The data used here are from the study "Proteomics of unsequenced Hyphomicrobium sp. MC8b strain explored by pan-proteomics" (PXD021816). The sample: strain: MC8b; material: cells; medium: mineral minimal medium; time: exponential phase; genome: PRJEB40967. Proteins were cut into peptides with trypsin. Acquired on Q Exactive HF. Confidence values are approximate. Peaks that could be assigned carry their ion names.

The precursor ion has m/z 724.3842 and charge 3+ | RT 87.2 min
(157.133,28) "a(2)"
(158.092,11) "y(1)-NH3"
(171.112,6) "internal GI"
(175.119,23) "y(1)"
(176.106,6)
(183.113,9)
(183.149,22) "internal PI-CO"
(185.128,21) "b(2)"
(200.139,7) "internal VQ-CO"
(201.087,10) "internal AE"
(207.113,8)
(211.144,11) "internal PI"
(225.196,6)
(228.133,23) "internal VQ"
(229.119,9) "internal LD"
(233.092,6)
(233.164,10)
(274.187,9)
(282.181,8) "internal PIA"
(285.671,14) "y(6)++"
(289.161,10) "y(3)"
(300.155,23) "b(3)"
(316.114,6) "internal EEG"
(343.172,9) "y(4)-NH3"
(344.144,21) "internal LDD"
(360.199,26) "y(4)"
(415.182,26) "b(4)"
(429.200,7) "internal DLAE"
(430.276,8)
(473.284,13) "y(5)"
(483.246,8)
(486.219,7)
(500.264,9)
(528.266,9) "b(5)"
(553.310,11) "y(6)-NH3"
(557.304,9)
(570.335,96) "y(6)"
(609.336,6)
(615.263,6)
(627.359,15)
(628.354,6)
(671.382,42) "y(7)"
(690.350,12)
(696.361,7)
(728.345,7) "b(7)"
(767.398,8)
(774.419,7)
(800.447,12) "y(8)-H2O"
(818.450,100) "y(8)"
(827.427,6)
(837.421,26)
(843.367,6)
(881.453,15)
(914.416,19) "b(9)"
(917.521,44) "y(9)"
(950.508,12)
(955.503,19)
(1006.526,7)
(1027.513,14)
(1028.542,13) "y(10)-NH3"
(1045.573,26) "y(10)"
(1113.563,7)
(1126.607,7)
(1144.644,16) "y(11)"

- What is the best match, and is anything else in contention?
  ALDDLAEEGIVQVFTPIAGGR
Match probability: 99%